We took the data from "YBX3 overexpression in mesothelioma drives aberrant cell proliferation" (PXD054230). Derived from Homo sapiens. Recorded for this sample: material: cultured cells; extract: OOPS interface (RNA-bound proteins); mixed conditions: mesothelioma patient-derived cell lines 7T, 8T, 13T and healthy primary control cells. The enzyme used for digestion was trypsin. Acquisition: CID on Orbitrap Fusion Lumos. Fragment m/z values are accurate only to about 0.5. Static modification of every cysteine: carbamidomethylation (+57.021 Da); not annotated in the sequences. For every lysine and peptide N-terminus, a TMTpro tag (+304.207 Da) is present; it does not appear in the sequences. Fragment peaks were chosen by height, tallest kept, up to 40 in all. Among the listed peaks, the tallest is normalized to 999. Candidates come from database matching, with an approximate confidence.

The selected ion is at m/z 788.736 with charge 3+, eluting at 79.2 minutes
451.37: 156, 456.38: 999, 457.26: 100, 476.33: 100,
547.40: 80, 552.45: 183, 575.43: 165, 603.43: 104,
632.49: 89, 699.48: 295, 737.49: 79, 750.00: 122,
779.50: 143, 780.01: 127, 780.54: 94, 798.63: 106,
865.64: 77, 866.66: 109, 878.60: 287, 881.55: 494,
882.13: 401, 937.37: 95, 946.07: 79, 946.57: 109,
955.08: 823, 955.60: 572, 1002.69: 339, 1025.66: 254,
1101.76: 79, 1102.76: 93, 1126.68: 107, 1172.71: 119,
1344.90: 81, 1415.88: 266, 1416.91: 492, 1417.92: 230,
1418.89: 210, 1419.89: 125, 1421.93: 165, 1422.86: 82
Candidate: SASSTSSLFSSSSQLFPPSR (0.60)
Labelled peaks: y4 456.38 | y4 M+1 457.26 | y5 603.43 | y6-NH3 699.48 | b15++ 881.55 | b16-H2O++ 946.07 | b16++ 955.08 | b8 1025.66 | b9 1172.71 | b12-H2O 1415.88